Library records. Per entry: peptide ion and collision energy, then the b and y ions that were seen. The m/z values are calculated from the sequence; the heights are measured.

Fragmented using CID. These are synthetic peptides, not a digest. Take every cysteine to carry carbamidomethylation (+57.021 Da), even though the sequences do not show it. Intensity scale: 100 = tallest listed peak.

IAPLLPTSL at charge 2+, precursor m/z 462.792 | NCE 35
132.10	1	y1
185.13	1	b2
219.13	1	y2
282.18	1	b3
320.18	1	y3
395.27	3	b4
417.23	71	y4
508.35	100	b5
530.32	4	y5
605.40	2	b6
643.40	1	y6
706.45	2	b7
740.46	2	y7
793.48	3	b8
811.49	1	y8

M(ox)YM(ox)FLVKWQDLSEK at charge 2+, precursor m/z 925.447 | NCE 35
276.16	2	y2
311.11	11	b2
363.19	18	y3
453.22	2	y7^2+
458.14	24	b3
473.23	1	b7^2+
476.27	61	y4
517.27	2	y8^2+
566.80	2	y9^2+
591.30	24	y5
605.21	14	b4
623.35	1	y10^2+
630.30	4	b9^2+
696.88	4	y11^2+
718.29	30	b5
719.36	26	y6
744.36	4	b11^2+
770.40	17	y12^2+
787.87	2	b12^2+
817.36	50	b6
851.93	15	y13^2+
905.44	100	y7
945.46	4	b7
1033.53	99	y8
1131.54	7	b8
1132.60	65	y9
1245.68	28	y10
1259.60	10	b9
1374.62	47	b10
1392.75	26	y11
1487.71	9	b11
1539.79	5	y12
1574.74	6	b12
1702.85	4	y13
1703.78	8	b13

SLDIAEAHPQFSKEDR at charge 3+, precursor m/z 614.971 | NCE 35
175.12	1	y1
201.12	6	b2
210.10	1	y3^2+
290.15	2	y2
316.15	12	b3
391.20	1	y6^2+
419.19	1	y3
419.21	1	b8^2+
429.23	3	b4
455.22	1	y7^2+
467.74	1	b9^2+
500.27	2	b5
503.75	5	y8^2+
547.28	1	y4
572.28	5	y9^2+
607.80	7	y10^2+
629.31	1	b6
634.32	1	y5
672.32	10	y11^2+
700.35	1	b7
707.84	35	y12^2+
712.86	1	b13^2+
764.38	25	y13^2+
777.38	2	b14^2+
781.38	1	y6
821.89	100	y14^2+
834.90	2	b15^2+
837.41	1	b8
878.44	1	y15^2+
909.44	1	y7
934.46	1	b9
1006.50	1	y8
1062.52	1	b10
1143.55	1	y9
1209.59	1	b11

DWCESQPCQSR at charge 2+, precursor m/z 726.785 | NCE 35
262.15	3	y2
302.11	3	b2
390.21	2	y3
431.70	1	y7^2+
462.14	6	b3
550.24	2	y4
576.23	17	y9^2+
591.19	11	b4
647.29	100	y5
669.27	3	y10^2+
678.22	8	b5
775.35	9	y6
806.28	35	b6
862.38	15	y7
903.33	1	b7
991.43	8	y8
1063.36	2	b8
1151.46	6	y9
1191.42	6	b9
1278.45	2	b10

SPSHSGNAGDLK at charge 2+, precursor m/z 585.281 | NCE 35
185.09	5	b2
260.20	47	y2
272.12	9	b3
277.12	2	b6^2+
309.17	3	y6^2+
334.14	2	b7^2+
375.22	100	y3
381.19	7	y8^2+
398.17	5	b9^2+
409.18	24	b4
432.25	9	y4
449.72	54	y9^2+
493.24	95	y10^2+
496.22	18	b5
503.28	14	y5
512.23	10	b11^2+
541.76	34	y11^2+
553.24	40	b6
617.33	4	y6
667.28	9	b7
674.35	30	y7
738.32	13	b8
761.38	47	y8
795.34	87	b9
898.44	16	y9
910.36	81	b10
985.47	19	y10
1023.45	28	b11
1082.52	1	y11

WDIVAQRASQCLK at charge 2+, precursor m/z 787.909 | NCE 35
260.20	1	y2
302.11	7	b2
353.68	1	y6^2+
415.20	6	b3
420.23	6	y3
435.24	1	b7^2+
470.75	1	b8^2+
495.76	1	y8^2+
514.27	3	b4
514.27	3	b9^2+
531.28	7	y9^2+
548.29	2	y4
578.30	2	b10^2+
580.81	8	y10^2+
585.30	2	b5
635.32	5	y5
637.36	100	y11^2+
658.31	5	b11^2+
694.87	4	y12^2+
706.36	6	y6
713.36	2	b6
714.86	2	b12^2+
862.46	7	y7
869.46	6	b7
940.50	6	b8
990.51	8	y8
1027.53	7	b9
1061.55	19	y9
1155.59	13	b10
1160.62	8	y10
1273.70	2	y11
1315.62	6	b11
1388.73	1	y12
1428.71	10	b12

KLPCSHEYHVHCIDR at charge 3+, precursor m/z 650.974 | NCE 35
242.19	1	b2
282.13	1	y4^2+
290.15	1	y2
339.24	2	b3
350.66	3	y5^2+
362.18	1	b6^2+
400.20	2	y6^2+
403.23	2	y3
468.73	3	y7^2+
508.24	4	b8^2+
550.26	15	y8^2+
563.26	3	y4
576.77	3	b9^2+
586.30	5	b5
626.30	14	b10^2+
683.31	1	y10^2+
694.83	2	b11^2+
700.32	9	y5
723.36	2	b6
726.83	4	y11^2+
799.39	8	y6
806.84	4	y12^2+
831.39	2	b13^2+
852.40	6	b7
855.37	100	y13^2+
888.90	14	b14^2+
911.91	12	y14^2+
936.45	2	y7
1015.47	2	b8
1099.51	1	y8
1152.53	1	b9
1228.55	1	y9
1365.61	1	y10

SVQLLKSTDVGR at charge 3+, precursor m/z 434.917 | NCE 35
166.11	1	y3^2+
175.12	1	y1
187.11	21	b2
223.62	1	y4^2+
232.14	4	y2
274.15	2	y5^2+
315.17	10	b3
317.66	3	y6^2+
331.21	7	y3
335.22	10	b6^2+
378.73	2	b7^2+
381.71	10	y7^2+
428.25	6	b4
429.26	1	b8^2+
438.25	1	y8^2+
446.24	11	y4
486.77	5	b9^2+
494.79	26	y9^2+
536.31	2	b10^2+
541.33	10	b5
547.28	3	y5
558.82	100	y10^2+
564.82	1	b11^2+
608.36	1	y11^2+
634.32	14	y6
669.43	1	b6
756.46	1	b7
762.41	1	y7
857.51	1	b8
875.49	1	y8
972.54	1	b9

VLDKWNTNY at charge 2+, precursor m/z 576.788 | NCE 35
182.08	19	y1
213.16	30	b2
296.12	17	y2
328.19	9	b3
397.17	12	y3
413.20	4	y6^2+
429.23	3	b7^2+
456.28	12	b4
486.25	100	b8^2+
511.21	27	y4
527.25	9	y8^2+
642.36	14	b5
697.29	9	y5
756.40	23	b6
825.39	11	y6
857.45	33	b7
940.42	93	y7
971.49	37	b8
1053.50	5	y8

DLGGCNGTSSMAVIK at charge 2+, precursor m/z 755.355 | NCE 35
229.12	2	b2
260.20	5	y2
286.14	1	b3
343.16	3	b4
359.27	3	y3
368.21	1	y7^2+
430.30	3	y4
447.24	2	y9^2+
503.19	4	b5
504.26	2	y10^2+
561.34	9	y5
584.28	11	y11^2+
617.23	9	b6
641.30	40	y13^2+
648.37	4	y6
674.26	6	b7
697.84	100	y14^2+
735.41	11	y7
775.30	2	b8
836.45	3	y8
862.34	1	b9
893.48	6	y9
949.37	8	b10
1007.52	7	y10
1080.41	2	b11
1151.45	2	b12
1167.55	5	y11
1224.57	1	y12
1250.51	5	b13
1281.59	3	y13
1363.60	10	b14